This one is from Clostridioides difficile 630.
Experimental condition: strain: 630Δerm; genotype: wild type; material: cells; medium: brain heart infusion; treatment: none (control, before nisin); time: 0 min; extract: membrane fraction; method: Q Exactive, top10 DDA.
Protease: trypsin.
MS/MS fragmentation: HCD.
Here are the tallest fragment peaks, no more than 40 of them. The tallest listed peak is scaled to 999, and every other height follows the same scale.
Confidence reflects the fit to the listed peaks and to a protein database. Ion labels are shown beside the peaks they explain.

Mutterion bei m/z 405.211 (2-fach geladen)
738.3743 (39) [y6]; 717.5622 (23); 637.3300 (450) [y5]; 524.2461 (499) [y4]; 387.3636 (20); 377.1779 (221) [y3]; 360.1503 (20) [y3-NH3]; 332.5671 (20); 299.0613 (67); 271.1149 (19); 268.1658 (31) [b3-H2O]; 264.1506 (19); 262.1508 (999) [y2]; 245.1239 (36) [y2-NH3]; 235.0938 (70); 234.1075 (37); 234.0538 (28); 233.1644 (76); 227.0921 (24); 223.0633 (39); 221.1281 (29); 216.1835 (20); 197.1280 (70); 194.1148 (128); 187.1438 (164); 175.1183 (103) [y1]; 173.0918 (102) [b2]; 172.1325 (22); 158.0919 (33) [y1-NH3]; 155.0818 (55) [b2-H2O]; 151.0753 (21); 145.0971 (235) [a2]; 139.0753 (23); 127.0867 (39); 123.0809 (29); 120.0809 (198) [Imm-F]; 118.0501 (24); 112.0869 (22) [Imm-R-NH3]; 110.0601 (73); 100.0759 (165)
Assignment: ATLFDSR (0.99)
Modifications: none
Calculated mass: 808.4079 Da
Intensity explained: 71%
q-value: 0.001
Protein: Magnesium-transporting ATPase, P-type 1 (mgtA1, Q180M4)